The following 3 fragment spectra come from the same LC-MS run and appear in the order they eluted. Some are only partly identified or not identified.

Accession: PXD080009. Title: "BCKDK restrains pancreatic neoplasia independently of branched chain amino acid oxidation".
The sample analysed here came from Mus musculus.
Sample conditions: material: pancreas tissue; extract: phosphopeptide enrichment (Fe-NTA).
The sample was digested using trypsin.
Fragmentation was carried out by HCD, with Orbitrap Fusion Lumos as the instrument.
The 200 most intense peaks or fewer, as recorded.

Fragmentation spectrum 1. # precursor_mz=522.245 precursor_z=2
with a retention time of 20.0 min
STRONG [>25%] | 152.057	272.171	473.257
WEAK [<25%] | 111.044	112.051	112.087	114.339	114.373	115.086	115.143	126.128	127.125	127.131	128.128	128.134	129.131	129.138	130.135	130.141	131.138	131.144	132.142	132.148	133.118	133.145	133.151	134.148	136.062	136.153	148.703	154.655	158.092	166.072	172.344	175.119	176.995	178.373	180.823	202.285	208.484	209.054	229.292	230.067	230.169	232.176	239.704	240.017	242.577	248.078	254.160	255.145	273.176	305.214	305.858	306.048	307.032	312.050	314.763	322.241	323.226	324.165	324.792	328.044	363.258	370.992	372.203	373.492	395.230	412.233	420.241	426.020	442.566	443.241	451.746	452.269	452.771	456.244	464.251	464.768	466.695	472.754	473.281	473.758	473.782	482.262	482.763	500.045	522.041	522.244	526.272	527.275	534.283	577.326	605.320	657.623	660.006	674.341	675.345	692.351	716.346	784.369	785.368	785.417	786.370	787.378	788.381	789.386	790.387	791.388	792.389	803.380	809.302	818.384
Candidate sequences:
1. [+304.2071]-DGGAS[+79.9663]PR, probability 0.75
2. other, probability 0.25
Fragment assignments:
ion	m/z
immonium R-NH3	112.087
reporter ion	126.128
reporter ion	127.125
reporter ion	127.131
reporter ion	128.128
reporter ion	128.134
reporter ion	129.131
reporter ion	129.138
reporter ion	130.135
reporter ion	130.141
reporter ion	131.138
reporter ion	131.144
reporter ion	132.142
reporter ion	132.148
reporter ion	133.145
reporter ion	133.151
reporter ion	134.148
y1-NH3	158.092
y1	175.119
y2-H2O	254.160
y2-NH3	255.145
y2	272.171
y2 13C	273.176
whole tag	305.214
y4-H3PO4	412.233
b1	420.241
precursor-H3PO4++	473.257
precursor-H3PO4++ 13C	473.758
precursor++	522.244
y6-H3PO4	526.272
y6-H3PO4 13C	527.275
b3	534.283
a4	577.326
b4	605.320
b5-H3PO4	674.341
b5-H3PO4 13C	675.345

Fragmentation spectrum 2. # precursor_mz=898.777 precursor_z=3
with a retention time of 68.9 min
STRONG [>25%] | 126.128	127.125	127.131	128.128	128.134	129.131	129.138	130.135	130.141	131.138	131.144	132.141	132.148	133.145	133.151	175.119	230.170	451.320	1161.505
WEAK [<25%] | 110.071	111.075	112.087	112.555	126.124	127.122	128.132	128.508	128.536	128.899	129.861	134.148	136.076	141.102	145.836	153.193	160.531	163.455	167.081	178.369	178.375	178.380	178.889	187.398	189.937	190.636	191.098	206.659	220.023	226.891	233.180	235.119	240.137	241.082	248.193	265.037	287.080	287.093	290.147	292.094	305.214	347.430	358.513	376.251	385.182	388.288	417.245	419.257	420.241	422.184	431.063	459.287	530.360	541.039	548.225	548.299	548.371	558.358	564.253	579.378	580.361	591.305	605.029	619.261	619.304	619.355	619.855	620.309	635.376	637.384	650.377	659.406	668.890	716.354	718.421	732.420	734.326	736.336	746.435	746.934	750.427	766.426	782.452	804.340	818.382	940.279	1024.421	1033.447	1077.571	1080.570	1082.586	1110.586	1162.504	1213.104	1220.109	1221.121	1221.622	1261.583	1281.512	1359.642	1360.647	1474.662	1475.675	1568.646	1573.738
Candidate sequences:
1. [+304.2071]-DGNK[+304.2071]VDVVGATQGQAGS[+79.9663]C[+57.0215]SR, probability 0.85
2. [+304.2071]-DGNK[+304.2071]VDVVGATQGQAGSC[+57.0215]S[+79.9663]R, probability 0.10
Backbone bonds with an ion: 8 of 19
Fragment assignments, taking the likeliest candidate:
ion	m/z
immonium R-NH3	112.087
reporter ion	126.124
reporter ion	126.128
reporter ion	127.122
reporter ion	127.125
reporter ion	127.131
reporter ion	128.128
reporter ion	128.132
reporter ion	128.134
reporter ion	129.131
reporter ion	129.138
reporter ion	130.135
reporter ion	130.141
reporter ion	131.138
reporter ion	131.144
reporter ion	132.141
reporter ion	132.148
reporter ion	133.145
reporter ion	133.151
reporter ion	134.148
y1	175.119
whole tag	305.214
internal QGQA	385.182
b1	420.241
y3	422.184
y5-H3PO4	548.225
b3	591.305
y6-H3PO4	619.261
b6++	619.355
b6++ 13C	619.855
b7++	668.890
b8++	718.421
b10++	782.452
y8-H3PO4	804.340
y10-H3PO4	1033.447
y12-H3PO4	1161.505
y12-H3PO4 13C	1162.504
y14-H3PO4	1359.642
y14-H3PO4 13C	1360.647
y15-H3PO4	1474.662
y15-H3PO4 13C	1475.675
y16-H3PO4	1573.738

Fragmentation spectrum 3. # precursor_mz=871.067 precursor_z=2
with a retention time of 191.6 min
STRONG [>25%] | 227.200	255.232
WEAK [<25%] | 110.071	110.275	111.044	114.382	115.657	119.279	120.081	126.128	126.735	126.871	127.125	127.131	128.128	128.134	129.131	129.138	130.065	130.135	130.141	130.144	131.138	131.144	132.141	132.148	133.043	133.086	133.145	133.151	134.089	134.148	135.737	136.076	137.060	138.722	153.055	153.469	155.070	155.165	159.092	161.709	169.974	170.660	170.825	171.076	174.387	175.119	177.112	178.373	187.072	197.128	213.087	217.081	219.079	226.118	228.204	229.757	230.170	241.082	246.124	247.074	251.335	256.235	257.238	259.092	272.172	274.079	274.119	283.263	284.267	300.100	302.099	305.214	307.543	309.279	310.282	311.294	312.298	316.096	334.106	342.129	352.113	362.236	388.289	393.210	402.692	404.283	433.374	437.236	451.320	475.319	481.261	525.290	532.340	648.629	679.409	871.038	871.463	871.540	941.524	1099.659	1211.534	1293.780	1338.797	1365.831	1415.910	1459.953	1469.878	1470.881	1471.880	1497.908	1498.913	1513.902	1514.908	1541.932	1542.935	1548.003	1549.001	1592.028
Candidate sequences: none found